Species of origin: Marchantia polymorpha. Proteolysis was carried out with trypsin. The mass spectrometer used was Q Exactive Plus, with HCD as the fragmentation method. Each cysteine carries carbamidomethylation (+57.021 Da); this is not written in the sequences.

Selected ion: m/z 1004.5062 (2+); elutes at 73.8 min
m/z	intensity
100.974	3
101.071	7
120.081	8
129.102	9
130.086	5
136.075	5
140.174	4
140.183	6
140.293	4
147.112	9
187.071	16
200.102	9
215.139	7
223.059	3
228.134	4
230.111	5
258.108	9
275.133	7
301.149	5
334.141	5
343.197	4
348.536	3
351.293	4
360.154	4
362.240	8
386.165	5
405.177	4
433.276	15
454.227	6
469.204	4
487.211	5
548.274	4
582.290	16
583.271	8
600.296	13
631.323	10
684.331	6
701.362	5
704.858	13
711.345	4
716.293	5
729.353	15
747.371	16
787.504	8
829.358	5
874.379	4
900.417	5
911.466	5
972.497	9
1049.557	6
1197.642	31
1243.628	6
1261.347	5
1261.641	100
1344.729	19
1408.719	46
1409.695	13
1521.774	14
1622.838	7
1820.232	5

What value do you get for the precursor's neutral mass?
2006.998 Da = 2 × (m/z − 1.00728).

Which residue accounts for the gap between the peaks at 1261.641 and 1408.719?
The distance between the peaks is 147.078, which fits the residue mass of phenylalanine (F), 147.068.

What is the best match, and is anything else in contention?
{"GEAQTLFPDM(ox)DQLIASKK": "very high"}

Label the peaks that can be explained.
1261.641: y11, 1408.719: y12, 1197.642: y11-CH4SO, 747.371: b7, 582.290: b6-H2O, 187.071: b2, 729.353: b7-H2O, 433.276: y4, 1521.774: y13, 704.858: y12²⁺, 600.296: b6, 631.323: y11²⁺, 129.102: y1-H2O, 147.112: y1, 200.102: internal-AQ, 972.497: precursor-CH4SO²⁺, 258.108: b3, 362.240: y3, 120.081: imm. F, 583.271: b6-NH3, 787.504: y7, 215.139: internal-TL, 101.071: imm. Q, 1622.838: y14, 1243.628: y11-H2O, 1049.557: y9, 911.466: y16²⁺, 487.211: b5, 386.165: b4, 301.149: internal-AQT, 230.111: a3, 716.293: internal-PDM(ox)DQL, 130.086: y1-NH3, 469.204: b5-H2O, 360.154: internal-FPD, 343.197: internal-QTL

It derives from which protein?
Uncharacterized protein (AXG93_2294s1090, A0A176WFB3), residues 157 to 174.

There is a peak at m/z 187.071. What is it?
m/z 187.071 is due to b2, that is, the first 2 residues (GE), charge 1+.

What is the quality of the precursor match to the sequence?
The expected m/z is 1004.5064, making the error -0.2 ppm.